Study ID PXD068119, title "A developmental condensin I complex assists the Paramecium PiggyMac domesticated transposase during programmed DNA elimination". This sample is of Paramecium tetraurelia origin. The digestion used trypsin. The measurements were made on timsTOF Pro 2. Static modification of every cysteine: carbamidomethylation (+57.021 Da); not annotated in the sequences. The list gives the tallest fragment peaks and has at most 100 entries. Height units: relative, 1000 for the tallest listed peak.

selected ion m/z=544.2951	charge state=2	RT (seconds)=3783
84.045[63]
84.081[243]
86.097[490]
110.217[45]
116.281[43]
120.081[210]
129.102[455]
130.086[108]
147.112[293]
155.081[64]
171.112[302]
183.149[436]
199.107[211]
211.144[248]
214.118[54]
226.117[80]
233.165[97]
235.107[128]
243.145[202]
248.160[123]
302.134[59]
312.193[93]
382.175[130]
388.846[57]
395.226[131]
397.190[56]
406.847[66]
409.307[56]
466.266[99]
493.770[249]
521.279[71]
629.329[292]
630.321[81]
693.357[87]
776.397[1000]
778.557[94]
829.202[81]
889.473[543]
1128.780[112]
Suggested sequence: TPLFYAFTK
Certainty: leaning, 65%
Other candidates: TPIFYAFTK [doubtful, 30%]
Neutral mass: 1086.576 Da
Ions assigned, assuming the first: y1 +K 147.112, y2 +T 248.160, y3 +F 395.226, y4 +A 466.266, y5 +Y 629.329, y6 +F 776.397, y7 +L 889.473, y8^2 +P 493.770, b2 +TP 199.107, b3 +L 312.193, b6 +FYA 693.357, y1-H2O 129.102, y1-NH3 130.086, a2 171.112, int PL-CO 183.149, int PL 211.144, int YA 235.107, int FYA 382.175, Imm-K-NH3 84.081, Imm-L/I 86.097, Imm-F 120.081